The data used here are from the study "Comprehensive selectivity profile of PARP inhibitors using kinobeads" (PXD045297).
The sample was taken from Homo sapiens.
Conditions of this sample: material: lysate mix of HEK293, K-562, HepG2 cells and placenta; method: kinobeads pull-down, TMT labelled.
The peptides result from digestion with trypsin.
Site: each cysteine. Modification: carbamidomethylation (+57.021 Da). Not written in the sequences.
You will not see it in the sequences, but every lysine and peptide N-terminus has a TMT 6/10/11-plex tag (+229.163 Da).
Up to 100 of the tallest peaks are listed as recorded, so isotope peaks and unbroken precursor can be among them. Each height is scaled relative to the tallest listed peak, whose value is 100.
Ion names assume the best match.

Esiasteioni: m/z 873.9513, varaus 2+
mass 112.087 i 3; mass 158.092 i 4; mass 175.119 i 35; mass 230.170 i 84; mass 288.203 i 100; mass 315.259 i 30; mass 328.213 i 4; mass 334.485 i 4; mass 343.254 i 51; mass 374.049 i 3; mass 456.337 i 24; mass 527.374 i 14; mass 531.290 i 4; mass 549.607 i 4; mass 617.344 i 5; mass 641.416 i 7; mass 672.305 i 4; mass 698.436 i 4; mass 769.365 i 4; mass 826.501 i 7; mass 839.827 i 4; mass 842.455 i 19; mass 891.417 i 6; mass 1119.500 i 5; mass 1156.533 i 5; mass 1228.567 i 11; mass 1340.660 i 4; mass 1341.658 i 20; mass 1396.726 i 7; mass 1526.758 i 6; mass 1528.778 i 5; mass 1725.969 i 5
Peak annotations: 175.119 = y1+ +R, 288.203 = y2+ +I, 531.290 = y4+ +QD, 343.254 = b1+ +I, 456.337 = b2+ +L, 527.374 = b3+ +A, 641.416 = b4+ +N, 698.436 = b5+ +G, 826.501 = b6+ +Q, 158.092 = y1-NH3+, 1156.533 = y10-CH4SO+, 1340.660 = y12-CH4SO+, 315.259 = a1+, 112.087 = imm. R-NH3, 230.170 = whole tag
ID: ILANGQM[Oxidation]NEQDIR
How sure: 0.99
Modifications: oxidation on M7; Molecular formula: C69[13C]4H124N21[15N]O25S; Mass error: -3.0 ppm; Intensity explained: 77%; Source protein: Dual specificity mitogen-activated protein kinase kinase 5 (MAP2K5, Q13163); Residues: 155-167; Taxon: Homo sapiens; Observed mass: 1745.888 Da; Order taken from the database: M7-E9, Q10-D11